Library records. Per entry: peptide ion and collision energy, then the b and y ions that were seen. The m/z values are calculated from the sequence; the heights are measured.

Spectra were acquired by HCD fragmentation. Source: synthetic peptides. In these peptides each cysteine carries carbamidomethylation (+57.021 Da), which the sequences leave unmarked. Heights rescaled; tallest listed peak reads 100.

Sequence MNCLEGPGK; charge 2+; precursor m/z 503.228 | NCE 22
147.113: 16 y1
246.091: 47 b2
301.187: 7 y3
358.208: 45 y4
380.687: 16 y7^2+
406.121: 23 b3
437.708: 30 y8^2+
487.251: 37 y5
519.205: 7 b4
600.335: 33 y6
760.366: 100 y7
874.409: 58 y8

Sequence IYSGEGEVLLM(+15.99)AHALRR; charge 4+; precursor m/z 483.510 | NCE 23
175.119: 2 y1
258.174: 1 y4^2+
277.155: 19 b2
290.829: 1 y7^3+
326.704: 2 y5^2+
328.524: 5 y8^3+
362.222: 4 y6^2+
364.187: 3 b3
366.218: 15 y9^3+
399.241: 11 y10^3+
421.208: 1 b4
435.740: 21 y7^2+
461.263: 3 y12^3+
492.282: 71 y8^2+
504.277: 3 y13^3+
523.284: 3 y14^3+
548.824: 100 y9^2+
552.295: 46 y15^3+
598.358: 56 y10^2+
606.649: 19 y16^3+
662.880: 9 y11^2+
691.390: 49 y12^2+
723.437: 4 y6
736.315: 18 b7
755.912: 12 y13^2+
784.422: 22 y14^2+
827.938: 11 y15^2+
835.383: 10 b8
948.467: 2 b9

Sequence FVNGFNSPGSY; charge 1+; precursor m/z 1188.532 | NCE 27
182.081: 2 y1
247.144: 5 b2
269.113: 5 y2
326.135: 2 y3
361.187: 8 b3
418.208: 13 b4
423.187: 100 y4
510.219: 32 y5
565.277: 12 b5
624.262: 8 y6
679.320: 12 b6
766.352: 37 b7
771.331: 3 y7
828.352: 5 y8
863.405: 2 b8
920.426: 3 b9
942.395: 6 y9
1007.458: 5 b10

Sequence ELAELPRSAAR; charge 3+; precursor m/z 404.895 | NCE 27
175.119: 5 y1
243.134: 2 b2
246.156: 1 y2
280.667: 1 y5^2+
314.171: 1 b3
329.193: 26 y6^2+
385.735: 51 y7^2+
450.257: 43 y8^2+
484.264: 1 b9^2+
485.775: 100 y9^2+
542.317: 6 y10^2+
657.379: 1 y6

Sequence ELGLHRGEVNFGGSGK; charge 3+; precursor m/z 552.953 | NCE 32
147.113: 8 y1
204.134: 10 y2
243.134: 6 b2
276.642: 2 y6^2+
291.166: 7 y3
300.155: 4 b3
333.664: 1 y7^2+
348.188: 6 y4
382.214: 1 b7^2+
405.209: 22 y5
413.239: 1 b4
446.735: 3 b8^2+
496.270: 2 b9^2+
550.298: 1 b5
552.278: 20 y6
553.291: 17 b10^2+
554.281: 15 y11^2+
622.810: 47 y12^2+
626.825: 1 b11^2+
655.336: 1 b12^2+
666.321: 16 y7
679.352: 9 y13^2+
683.847: 1 b13^2+
706.399: 1 b6
707.863: 100 y14^2+
727.363: 1 b14^2+
755.873: 2 b15^2+
763.421: 1 b7
764.405: 7 y15^2+
765.389: 5 y8
892.464: 2 b8
894.432: 1 y9
951.453: 3 y10
991.532: 1 b9
1105.575: 1 b10
1107.554: 1 y11

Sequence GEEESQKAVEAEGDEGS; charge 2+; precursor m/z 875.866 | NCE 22
187.071: 21 b2
316.114: 29 b3
464.162: 34 y5
593.205: 48 y6
660.247: 28 b6
664.242: 22 y7
730.313: 32 b14^2+
793.285: 47 y8
794.834: 45 b15^2+
859.379: 50 b8
958.448: 93 b9
1087.490: 100 b10
1158.527: 60 b11
1287.570: 75 b12
1459.618: 44 b14

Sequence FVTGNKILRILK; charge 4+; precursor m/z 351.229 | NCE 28
147.113: 20 y1
247.144: 9 b2
260.197: 6 y2
265.195: 1 y4^2+
321.737: 10 y5^2+
333.234: 3 y8^3+
348.192: 1 b3
352.241: 15 y9^3+
373.281: 3 y3
378.279: 16 y6^2+
385.924: 100 y10^3+
405.213: 1 b4
418.947: 14 y11^3+
442.326: 15 y7^2+
499.348: 14 y8^2+
515.314: 1 b9^2+
527.858: 60 y9^2+
529.382: 7 y4
578.382: 74 y10^2+
642.466: 25 y5
755.550: 19 y6
883.645: 4 y7
997.688: 1 y8

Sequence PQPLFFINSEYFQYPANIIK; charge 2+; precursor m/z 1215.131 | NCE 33
147.113: 9 y1
226.119: 100 b2
260.197: 9 y2
323.171: 13 b3
436.255: 23 b4
583.324: 22 b5
655.414: 100 y6
730.392: 17 b6
818.477: 31 y7
946.536: 12 y8
1093.604: 22 y9
1256.667: 18 y10
1385.710: 11 y11
1472.742: 18 y12
1586.785: 36 y13
1846.937: 11 y15

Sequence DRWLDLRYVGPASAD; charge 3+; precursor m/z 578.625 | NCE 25
134.045: 36 y1
205.082: 32 y2
292.114: 8 y3
460.204: 2 y5
478.259: 2 b7^2+
517.225: 3 y6
559.791: 2 b8^2+
609.325: 17 b9^2+
637.836: 54 b10^2+
638.830: 10 y12^2+
686.326: 15 b5
721.881: 67 b12^2+
765.397: 100 b13^2+
800.915: 56 b14^2+

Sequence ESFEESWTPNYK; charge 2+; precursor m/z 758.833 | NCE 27
147.113: 6 y1
217.082: 10 b2
310.176: 8 y2
364.150: 8 b3
424.219: 5 y3
493.193: 12 b4
521.272: 100 y4
622.235: 3 b5
622.320: 45 y5
650.796: 5 y10^2+
694.312: 1 y11^2+
709.268: 3 b6
808.399: 31 y6
895.431: 58 y7
996.395: 4 b8
1024.473: 48 y8
1153.516: 28 y9
1300.584: 11 y10
1387.616: 2 y11

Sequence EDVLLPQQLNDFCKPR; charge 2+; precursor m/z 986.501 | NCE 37
175.119: 5 y1
245.077: 77 b2
272.172: 22 y2
344.145: 100 b3
400.267: 7 y3
457.229: 14 b4
560.297: 6 y4
570.313: 1 b5
589.293: 1 y9^2+
653.322: 1 y10^2+
701.848: 8 y11^2+
707.366: 44 y5
758.390: 1 y12^2+
822.393: 7 y6
936.436: 14 y7
1049.520: 15 y8
1177.578: 11 y9
1305.637: 4 y10
1402.690: 77 y11
1515.774: 5 y12
1628.858: 1 y13

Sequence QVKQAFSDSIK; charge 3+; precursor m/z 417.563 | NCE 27
147.113: 23 y1
228.134: 4 b2
260.197: 8 y2
275.148: 4 y5^2+
278.166: 2 b5^2+
347.229: 20 y3
348.682: 7 y6^2+
356.229: 4 b3
462.256: 20 y4
484.288: 2 b4
512.277: 11 y9^2+
549.288: 100 y5
555.325: 6 b5
561.811: 4 y10^2+
696.356: 26 y6
767.393: 13 y7
895.452: 6 y8

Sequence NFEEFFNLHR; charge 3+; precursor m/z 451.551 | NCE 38
156.593: 5 y2^2+
175.119: 92 y1
213.135: 3 y3^2+
262.119: 28 b2
270.156: 7 y4^2+
312.178: 79 y2
343.690: 14 y5^2+
391.161: 7 b3
417.224: 9 y6^2+
425.262: 59 y3
481.746: 1 y7^2+
520.204: 3 b4
539.305: 100 y4
686.373: 73 y5
833.442: 28 y6
962.484: 8 y7
1091.527: 2 y8